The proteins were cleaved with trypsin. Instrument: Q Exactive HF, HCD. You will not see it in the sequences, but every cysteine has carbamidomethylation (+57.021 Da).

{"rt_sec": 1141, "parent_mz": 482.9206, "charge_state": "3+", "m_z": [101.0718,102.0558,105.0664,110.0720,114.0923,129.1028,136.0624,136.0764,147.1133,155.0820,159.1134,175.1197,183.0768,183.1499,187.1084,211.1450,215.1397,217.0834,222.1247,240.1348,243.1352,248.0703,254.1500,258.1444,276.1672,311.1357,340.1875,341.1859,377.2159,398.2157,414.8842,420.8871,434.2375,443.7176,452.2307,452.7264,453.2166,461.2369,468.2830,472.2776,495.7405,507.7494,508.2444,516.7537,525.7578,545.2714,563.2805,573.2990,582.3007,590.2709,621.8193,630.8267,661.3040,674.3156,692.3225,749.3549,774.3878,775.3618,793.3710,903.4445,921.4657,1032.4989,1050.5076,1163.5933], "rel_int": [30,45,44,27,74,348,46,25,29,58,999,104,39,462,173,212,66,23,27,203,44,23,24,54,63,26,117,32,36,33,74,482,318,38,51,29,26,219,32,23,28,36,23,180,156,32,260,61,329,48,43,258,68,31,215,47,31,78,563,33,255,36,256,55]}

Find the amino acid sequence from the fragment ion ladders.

With a charge of 3+, the precursor at m/z 482.9206 amounts to 1445.740 Da as a neutral molecule.

The y series is read from the C-terminus and starts from water plus a proton (19.018):
y1 175.1197: +156.1019 = R
y2 276.1672: +101.0475 = T
y3 377.2159: +101.0487 = T
y4 434.2375: +57.0216 = G
y5 563.2805: +129.0430 = E
y6 692.3225: +129.0420 = E
y7 793.3710: +101.0485 = T
y8 921.4657: +128.0947 = K
y9 1050.5076: +129.0419 = E
y10 1163.5933: +113.0857 = L/I
The gap from the last y ion to the whole peptide (MH+) is 283.15, which corresponds to a gap (residues unknown)

The steps fix (283.15 Da)LEKTEEGTTR, where a mass stands for residues that they leave open. Mass does not tell L from I, so L stands for either.

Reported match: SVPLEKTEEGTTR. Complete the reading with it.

283.15 Da is SVP, whose residues add up to 283.153.
Whole peptide: calculated 1445.736 Da, measured 1445.740.

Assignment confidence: 0.99
Identified fragments:
mz,ion
102.0558,immonium E
159.1134,a2
175.1197,y1
183.1499,internal PL-CO
187.1084,b2
211.1450,internal PL
215.1397,internal LE-CO
240.1348,internal EK-H2O
243.1352,internal LE
258.1444,internal EK
276.1672,y2
340.1875,internal PLE
377.2159,y3
420.8871,y11+++
434.2375,y4
452.2307,y8-H2O++
452.7264,y8-NH3++
461.2369,y8++
468.2830,internal PLEK
472.2776,internal LEKT
516.7537,y9-H2O++
525.7578,y9++
545.2714,y5-H2O
563.2805,y5
573.2990,y10-H2O++
582.3007,y10++
621.8193,y11-H2O++
630.8267,y11++
674.3156,y6-H2O
692.3225,y6
775.3618,y7-H2O
793.3710,y7
921.4657,y8
1032.4989,y9-H2O
1050.5076,y9
1163.5933,y10